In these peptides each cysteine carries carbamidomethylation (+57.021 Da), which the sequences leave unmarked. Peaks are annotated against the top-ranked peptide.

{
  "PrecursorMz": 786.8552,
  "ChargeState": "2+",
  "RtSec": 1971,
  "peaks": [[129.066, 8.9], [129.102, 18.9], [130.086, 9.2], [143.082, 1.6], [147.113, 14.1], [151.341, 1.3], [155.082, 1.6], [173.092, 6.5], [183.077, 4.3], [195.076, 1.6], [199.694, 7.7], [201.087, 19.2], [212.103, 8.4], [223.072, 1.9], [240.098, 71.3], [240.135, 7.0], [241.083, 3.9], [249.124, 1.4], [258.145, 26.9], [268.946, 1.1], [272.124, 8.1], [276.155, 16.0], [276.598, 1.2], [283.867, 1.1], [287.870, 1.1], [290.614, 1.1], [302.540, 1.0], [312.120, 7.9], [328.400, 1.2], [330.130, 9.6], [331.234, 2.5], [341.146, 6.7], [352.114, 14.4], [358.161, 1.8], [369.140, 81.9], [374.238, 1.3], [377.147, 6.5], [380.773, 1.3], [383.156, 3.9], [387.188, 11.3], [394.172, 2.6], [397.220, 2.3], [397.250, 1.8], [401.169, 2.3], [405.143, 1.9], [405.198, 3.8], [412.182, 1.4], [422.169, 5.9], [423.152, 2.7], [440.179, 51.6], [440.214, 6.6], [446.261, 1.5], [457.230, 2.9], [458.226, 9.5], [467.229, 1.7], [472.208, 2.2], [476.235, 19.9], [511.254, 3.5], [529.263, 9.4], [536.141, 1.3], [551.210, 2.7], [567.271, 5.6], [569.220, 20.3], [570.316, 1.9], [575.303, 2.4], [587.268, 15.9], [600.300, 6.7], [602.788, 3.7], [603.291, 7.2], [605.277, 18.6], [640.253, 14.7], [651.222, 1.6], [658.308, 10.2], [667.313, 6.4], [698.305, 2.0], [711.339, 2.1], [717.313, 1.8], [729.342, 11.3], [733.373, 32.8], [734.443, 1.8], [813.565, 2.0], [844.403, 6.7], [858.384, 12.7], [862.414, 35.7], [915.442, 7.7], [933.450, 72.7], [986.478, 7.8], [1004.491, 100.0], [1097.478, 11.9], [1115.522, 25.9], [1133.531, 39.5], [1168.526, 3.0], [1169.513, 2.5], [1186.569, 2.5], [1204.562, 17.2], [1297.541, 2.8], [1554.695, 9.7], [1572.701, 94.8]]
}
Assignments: 129.102: y1-H2O, 130.086: y1-NH3, 143.082: internal AA, 147.113: y1, 173.092: internal EA-CO, 183.077: internal EA-H2O, 201.087: internal EA, 212.103: a2, 223.072: b2-NH3, 240.098: b2, 258.145: y2-H2O, 272.124: internal AEA, 276.155: y2, 312.120: internal EAE-H2O, 330.130: internal EAE, 341.146: a3, 352.114: b3-NH3, 369.140: b3, 387.188: y3-H2O, 401.169: internal EAEA, 405.198: y3, 412.182: a4, 422.169: b4-H2O, 423.152: b4-NH3, 440.179: b4, 458.226: y4-H2O, 467.229: y8++, 476.235: y4, 551.210: b5-H2O, 567.271: y10++, 569.220: b5, 587.268: y5-H2O, 602.788: y11++, 605.277: y5, 640.253: b6, 658.308: y12-H2O++, 667.313: y12++, 733.373: y6, 844.403: y7-H2O, 862.414: y7, 915.442: y8-H2O, 933.450: y8, 986.478: y9-H2O, 1004.491: y9, 1097.478: b10, 1115.522: y10-H2O, 1133.531: y10, 1186.569: y11-H2O, 1204.562: y11, 1572.701: prec
Top hit: (-17.03)-QQEAEAAEKEAEEK (prob. 99%)
Modifications: cyclisation to pyroglutamate on the N-terminus; Chemical formula: C64H101N17O29; Theoretical neutral mass: 1571.6951 Da; Bond coverage: 12 of 13; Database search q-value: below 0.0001; Protein match: P83100 family protein (TPHV1_40016, A0A0B7GVL0); Residues: 311-324; Measured neutral mass: 1571.696 Da

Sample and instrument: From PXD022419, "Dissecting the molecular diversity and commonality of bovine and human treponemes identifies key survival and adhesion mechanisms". Sample details: organism: Treponema phagedenis; material: cell pellet. The sample was digested using trypsin. Data were collected on Q Exactive.